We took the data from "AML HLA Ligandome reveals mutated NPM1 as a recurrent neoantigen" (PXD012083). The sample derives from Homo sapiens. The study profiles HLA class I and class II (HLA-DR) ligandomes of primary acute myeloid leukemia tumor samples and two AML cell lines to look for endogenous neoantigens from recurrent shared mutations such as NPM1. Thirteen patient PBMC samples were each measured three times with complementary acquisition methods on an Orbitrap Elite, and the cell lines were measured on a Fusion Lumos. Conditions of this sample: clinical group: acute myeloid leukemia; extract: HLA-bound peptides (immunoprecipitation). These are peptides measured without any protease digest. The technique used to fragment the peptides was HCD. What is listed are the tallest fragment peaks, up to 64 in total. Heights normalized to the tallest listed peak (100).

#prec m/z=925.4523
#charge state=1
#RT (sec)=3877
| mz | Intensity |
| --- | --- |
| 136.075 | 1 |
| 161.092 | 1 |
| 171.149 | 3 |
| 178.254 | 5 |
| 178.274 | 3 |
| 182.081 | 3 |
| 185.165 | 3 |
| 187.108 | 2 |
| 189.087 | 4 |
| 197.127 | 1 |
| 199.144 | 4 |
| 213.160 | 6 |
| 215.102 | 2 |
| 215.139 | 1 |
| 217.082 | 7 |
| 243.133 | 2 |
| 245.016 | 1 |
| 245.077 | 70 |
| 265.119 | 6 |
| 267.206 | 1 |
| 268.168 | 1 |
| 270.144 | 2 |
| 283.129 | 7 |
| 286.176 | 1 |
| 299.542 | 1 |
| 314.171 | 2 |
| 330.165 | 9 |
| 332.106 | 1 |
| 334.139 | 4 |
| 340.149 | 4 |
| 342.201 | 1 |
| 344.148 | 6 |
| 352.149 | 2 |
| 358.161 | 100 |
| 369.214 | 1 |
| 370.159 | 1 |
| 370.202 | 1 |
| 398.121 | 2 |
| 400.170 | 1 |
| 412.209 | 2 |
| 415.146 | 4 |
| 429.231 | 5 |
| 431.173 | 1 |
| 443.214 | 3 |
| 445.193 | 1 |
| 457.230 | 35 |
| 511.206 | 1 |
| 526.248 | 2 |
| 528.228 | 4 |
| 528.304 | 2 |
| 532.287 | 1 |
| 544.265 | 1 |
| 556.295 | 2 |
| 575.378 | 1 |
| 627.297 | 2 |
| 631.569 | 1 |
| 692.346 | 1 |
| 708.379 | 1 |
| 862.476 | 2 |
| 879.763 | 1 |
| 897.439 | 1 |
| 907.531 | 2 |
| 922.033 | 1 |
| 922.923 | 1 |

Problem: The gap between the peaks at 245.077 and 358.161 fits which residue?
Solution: The distance between the peaks is 113.084, which fits the residue mass of leucine or isoleucine (L/I), 113.084.

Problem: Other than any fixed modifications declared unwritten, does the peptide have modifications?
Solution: No, none.

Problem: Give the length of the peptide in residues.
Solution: Number of residues: 8.

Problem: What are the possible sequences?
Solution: DEIVVSTY, probability 99%

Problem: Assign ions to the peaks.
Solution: 136.075 -> Y immonium; 161.092 -> internal-ST-CO; 171.149 -> internal-VV-CO; 182.081 -> y1; 185.165 -> internal-IV-CO; 187.108 -> internal-VS; 189.087 -> internal-ST; 199.144 -> internal-VV; 213.160 -> internal-IV; 215.139 -> internal-EI-CO; 217.082 -> a2; 243.133 -> internal-EI; 245.077 -> b2; 265.119 -> y2-H2O; 268.168 -> internal-VVS-H2O; 283.129 -> y2; 286.176 -> internal-VVS; 330.165 -> a3; 342.201 -> internal-EIV; 352.149 -> y3-H2O; 358.161 -> b3; 370.159 -> y3; 429.231 -> a4; 457.230 -> b4; 528.304 -> a5; 556.295 -> b5

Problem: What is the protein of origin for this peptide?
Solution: BBSome complex member BBS7 (BBS7, Q8IWZ6), residues 303 to 310.

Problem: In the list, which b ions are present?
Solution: b2, b3, b4 and b5.